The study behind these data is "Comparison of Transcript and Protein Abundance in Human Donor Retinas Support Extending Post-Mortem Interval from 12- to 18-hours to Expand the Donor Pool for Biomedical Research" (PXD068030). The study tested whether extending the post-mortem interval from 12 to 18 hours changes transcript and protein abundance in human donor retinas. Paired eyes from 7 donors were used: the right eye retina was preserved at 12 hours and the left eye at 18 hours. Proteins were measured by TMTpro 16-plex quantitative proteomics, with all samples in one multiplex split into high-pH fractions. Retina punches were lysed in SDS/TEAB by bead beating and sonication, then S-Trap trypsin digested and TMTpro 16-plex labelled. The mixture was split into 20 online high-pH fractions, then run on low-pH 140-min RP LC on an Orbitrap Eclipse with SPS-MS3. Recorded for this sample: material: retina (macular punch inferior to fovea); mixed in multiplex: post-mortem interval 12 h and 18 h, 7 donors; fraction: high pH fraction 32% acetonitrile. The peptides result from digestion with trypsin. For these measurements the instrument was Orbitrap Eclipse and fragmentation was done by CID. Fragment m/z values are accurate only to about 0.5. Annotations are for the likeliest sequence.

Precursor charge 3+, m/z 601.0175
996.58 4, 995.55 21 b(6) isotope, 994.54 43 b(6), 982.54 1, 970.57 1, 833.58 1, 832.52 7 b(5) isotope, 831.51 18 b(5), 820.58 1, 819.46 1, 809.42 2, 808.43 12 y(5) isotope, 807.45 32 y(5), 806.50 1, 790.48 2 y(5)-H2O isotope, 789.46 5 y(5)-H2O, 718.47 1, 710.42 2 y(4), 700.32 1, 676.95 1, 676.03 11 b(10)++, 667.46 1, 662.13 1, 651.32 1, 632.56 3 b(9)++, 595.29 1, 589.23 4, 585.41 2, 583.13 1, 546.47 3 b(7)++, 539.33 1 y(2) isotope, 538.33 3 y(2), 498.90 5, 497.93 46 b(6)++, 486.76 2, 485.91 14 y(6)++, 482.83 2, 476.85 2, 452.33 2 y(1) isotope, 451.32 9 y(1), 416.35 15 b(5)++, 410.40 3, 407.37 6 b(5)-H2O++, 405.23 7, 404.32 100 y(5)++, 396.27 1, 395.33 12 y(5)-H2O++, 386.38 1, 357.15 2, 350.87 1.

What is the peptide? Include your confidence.
(+304.21)-LVNSLYPDGSK(+304.21) - secure

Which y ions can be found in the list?
y1, y2, y4, y5 and y6.

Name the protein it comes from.
Transgelin (TAGLN, Q01995), residues 65 to 75.

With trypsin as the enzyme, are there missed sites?
None.